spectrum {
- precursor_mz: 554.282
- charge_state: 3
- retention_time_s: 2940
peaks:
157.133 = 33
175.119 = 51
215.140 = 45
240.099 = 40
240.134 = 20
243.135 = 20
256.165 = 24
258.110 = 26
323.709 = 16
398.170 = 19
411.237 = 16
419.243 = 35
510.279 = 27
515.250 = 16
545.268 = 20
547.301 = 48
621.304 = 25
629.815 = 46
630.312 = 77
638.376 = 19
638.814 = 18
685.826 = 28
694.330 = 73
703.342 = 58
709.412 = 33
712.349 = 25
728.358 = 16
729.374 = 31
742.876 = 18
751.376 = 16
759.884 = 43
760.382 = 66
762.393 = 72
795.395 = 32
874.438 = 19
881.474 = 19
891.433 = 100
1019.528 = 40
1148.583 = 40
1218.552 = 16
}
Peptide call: AALEQEKESQQLMR, 99%
Mods: none | Chemical formula: C68H117N21O25S | Matched intensity: 70% | Cleavages seen: 11 of 13 | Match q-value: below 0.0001 | Species: Mus musculus
Peak annotations:
m/z 175.119: y1
m/z 215.140: internal LE-CO
m/z 240.099: internal EQ-H2O
m/z 243.135: internal LE
m/z 256.165: b3
m/z 258.110: internal EQ
m/z 419.243: y3
m/z 547.301: y4
m/z 629.815: y10-H2O(2+)
m/z 630.312: y10-NH3(2+)
m/z 638.814: y10(2+)
m/z 694.330: y11-H2O(2+)
m/z 703.342: y11(2+)
m/z 751.376: y12-NH3(2+)
m/z 759.884: y12(2+)
m/z 760.382: y12(2+) isotope
m/z 762.393: y6
m/z 795.395: y13(2+)
m/z 891.433: y7
m/z 1019.528: y8
m/z 1148.583: y9

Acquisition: Organism of origin: Mus musculus. Proteolytic enzyme: trypsin. Spectra were acquired by HCD fragmentation; the instrument was Orbitrap Exploris 480.